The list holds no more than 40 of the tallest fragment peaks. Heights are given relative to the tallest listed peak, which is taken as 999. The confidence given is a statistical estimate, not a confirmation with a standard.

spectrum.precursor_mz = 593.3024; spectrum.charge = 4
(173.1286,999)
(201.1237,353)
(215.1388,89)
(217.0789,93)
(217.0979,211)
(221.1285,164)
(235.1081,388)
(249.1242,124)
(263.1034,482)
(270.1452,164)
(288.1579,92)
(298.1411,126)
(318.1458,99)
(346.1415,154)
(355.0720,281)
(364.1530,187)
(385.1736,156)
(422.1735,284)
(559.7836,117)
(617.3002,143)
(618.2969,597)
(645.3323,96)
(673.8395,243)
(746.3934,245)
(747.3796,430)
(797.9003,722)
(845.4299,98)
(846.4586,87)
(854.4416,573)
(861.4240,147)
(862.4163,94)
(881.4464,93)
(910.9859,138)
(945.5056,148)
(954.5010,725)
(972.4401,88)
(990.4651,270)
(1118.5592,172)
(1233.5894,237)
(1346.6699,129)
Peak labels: 422.1735 -> y3, 618.2969 -> y5, 746.3934 -> y6, 861.4240 -> y7, 990.4651 -> y8, 1118.5592 -> y9, 559.7836 -> y9^2+, 1233.5894 -> y10, 617.3002 -> y10^2+, 1346.6699 -> y11, 673.8395 -> y11^2+, 747.3796 -> y12^2+, 797.9003 -> y13^2+, 854.4416 -> y14^2+, 910.9859 -> y15^2+, 954.5010 -> y16^2+, 263.1034 -> b2, 364.1530 -> b3, 845.4299 -> y14-18^2+, 346.1415 -> b3-18, 645.3323 -> b6-18, 235.1081 -> a2, 173.1286 -> internal-TV-28, 201.1237 -> internal-TV, 215.1388 -> internal-LT, 221.1285 -> internal-TF-28, 249.1242 -> internal-TF, 270.1452 -> internal-TVS-18, 288.1579 -> internal-TVS
Possible sequences:
1. FDTVSILTFLDKEDKPVC[Carbamidomethyl]DK (prob. 99%)
Formula: C106H168N24O35S | Calculated monoisotopic mass: 2369.1825 Da | Error: -0.8 ppm | Explained intensity: 85% | From protein: U3 small nucleolar RNA-associated protein 10 (UTP10, P42945) | Location: 327-346 | Protein's organism: Saccharomyces cerevisiae | Measured neutral mass: 2369.180 Da | Order taken from the database: F1-D2, P16-V17, C18-K20

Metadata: Sample species: Saccharomyces cerevisiae. Sample conditions: method: Orbitrap Fusion Lumos, C-terminal FLAG tag dataset. Proteins were proteolysed with trypsin.